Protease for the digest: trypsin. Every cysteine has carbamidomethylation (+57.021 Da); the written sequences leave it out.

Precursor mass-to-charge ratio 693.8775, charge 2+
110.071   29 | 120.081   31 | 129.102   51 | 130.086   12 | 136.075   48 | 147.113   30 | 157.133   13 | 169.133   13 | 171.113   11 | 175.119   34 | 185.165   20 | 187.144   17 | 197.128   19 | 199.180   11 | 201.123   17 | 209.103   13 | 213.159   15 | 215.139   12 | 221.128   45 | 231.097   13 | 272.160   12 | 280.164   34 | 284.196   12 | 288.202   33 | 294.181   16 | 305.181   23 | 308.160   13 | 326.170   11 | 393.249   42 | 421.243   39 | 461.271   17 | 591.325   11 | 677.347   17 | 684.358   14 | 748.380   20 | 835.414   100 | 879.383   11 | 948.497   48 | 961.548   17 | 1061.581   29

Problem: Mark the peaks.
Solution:
147.113  y1 +K
305.181  y3 +GT
461.271  y5 +GV
677.347  y7 +TD
748.380  y8 +A
835.414  y9 +S
948.497  y10 +L
1061.581  y11 +I
326.170  b3 +EPV
129.102  y1-H2O
130.086  y1-NH3
308.160  b3-H2O
421.243  b4-H2O
272.160  internal LSA

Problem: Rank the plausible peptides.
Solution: EPVILSATDGVGTK
Match confidence: 99%
Next best: nothing close